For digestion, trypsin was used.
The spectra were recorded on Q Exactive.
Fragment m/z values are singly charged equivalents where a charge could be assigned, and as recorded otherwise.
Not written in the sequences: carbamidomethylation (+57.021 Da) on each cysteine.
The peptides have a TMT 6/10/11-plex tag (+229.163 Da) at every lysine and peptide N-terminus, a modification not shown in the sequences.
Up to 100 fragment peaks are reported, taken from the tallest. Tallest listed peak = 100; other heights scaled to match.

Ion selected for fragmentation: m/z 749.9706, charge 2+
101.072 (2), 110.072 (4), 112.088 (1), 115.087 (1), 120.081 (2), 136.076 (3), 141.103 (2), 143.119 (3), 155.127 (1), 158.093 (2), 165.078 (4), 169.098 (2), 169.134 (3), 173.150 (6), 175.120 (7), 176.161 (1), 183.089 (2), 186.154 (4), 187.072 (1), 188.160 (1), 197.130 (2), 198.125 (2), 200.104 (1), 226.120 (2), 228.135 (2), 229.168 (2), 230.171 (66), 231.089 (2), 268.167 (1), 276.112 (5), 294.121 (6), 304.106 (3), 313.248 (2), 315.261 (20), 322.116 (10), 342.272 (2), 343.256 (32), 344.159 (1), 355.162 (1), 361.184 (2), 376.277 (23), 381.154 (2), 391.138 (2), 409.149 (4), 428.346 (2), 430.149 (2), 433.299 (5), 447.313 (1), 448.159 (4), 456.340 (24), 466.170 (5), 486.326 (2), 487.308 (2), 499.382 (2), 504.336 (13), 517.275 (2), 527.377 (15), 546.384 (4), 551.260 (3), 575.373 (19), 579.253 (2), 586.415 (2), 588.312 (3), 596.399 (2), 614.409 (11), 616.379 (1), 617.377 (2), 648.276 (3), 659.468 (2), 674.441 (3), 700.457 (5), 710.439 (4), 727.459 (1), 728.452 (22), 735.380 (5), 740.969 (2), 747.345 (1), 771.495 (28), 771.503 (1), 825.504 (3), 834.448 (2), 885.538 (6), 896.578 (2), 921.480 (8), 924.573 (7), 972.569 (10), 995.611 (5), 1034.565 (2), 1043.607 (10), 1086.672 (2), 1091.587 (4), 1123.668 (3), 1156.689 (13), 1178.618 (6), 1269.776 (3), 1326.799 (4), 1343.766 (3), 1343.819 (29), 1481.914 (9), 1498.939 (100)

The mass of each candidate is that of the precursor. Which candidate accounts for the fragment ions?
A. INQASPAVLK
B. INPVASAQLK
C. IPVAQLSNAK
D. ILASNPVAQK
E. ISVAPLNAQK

Choice D, ILASNPVAQK. A count of matched b and y ions gives 5 for A, 4 for B, 5 for C, 18 for D and 8 for E.

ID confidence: confident
Fragment matches: [(101.072, "immonium Q"), (169.134, "int(PV-CO)"), (197.130, "int(PV)"), (200.104, "int(AQ)"), (230.171, "intact tag"), (268.167, "int(PVA)"), (315.261, "a1"), (343.256, "b1"), (376.277, "y1"), (428.346, "a2"), (456.340, "b2"), (486.326, "y2-H2O"), (487.308, "y2-NH3"), (499.382, "a3"), (504.336, "y2"), (527.377, "b3"), (575.373, "y3"), (586.415, "a4"), (596.399, "b4-H2O"), (614.409, "b4"), (674.441, "y4"), (700.457, "a5"), (710.439, "b5-H2O"), (728.452, "b5"), (740.969, "prec-H2O^2"), (771.495, "y5"), (825.504, "b6"), (885.538, "y6"), (896.578, "a7"), (924.573, "b7"), (972.569, "y7"), (995.611, "b8"), (1043.607, "y8"), (1123.668, "b9"), (1156.689, "y9"), (1498.939, "prec")]